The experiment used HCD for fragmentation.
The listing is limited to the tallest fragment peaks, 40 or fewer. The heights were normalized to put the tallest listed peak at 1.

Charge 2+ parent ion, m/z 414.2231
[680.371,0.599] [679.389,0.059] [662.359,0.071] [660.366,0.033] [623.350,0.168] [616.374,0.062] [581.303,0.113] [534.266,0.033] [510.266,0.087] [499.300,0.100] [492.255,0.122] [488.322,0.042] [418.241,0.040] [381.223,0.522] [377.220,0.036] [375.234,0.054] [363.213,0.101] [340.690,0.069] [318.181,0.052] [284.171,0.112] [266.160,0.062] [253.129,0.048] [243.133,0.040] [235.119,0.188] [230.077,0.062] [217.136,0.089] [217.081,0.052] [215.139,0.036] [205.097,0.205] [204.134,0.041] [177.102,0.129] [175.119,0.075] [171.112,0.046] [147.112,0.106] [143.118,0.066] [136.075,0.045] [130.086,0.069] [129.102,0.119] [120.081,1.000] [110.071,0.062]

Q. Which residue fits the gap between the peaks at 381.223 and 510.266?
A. With a residue mass of 129.043, glutamine (Q) with deamidation matches the gap of 129.043.

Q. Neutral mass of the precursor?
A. 826.432 Da, calculated as (m/z − 1.00728) × 2.

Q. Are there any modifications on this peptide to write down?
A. Yes, the peptide is modified: deamidation on Q4.

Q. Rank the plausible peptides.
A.
#1 FGLQ(+0.98)PHK | confident

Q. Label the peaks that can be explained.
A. 120.081 = immonium F | 680.371 = y6 | 381.223 = y3 | 205.097 = b2 | 235.119 = int. PH | 623.350 = y5 | 177.102 = a2 | 492.255 = y4-H2O | 129.102 = y1-H2O | 284.171 = y2 | 147.112 = y1 | 363.213 = y3-H2O | 510.266 = y4 | 130.086 = y1-NH3 | 340.690 = y6++ | 143.118 = int. GL-CO | 110.071 = immonium H | 266.160 = y2-H2O | 318.181 = b3 | 171.112 = int. GL | 243.133 = int. LQ(+0.98) | 215.139 = int. LQ(+0.98)-CO

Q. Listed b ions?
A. b2 and b3.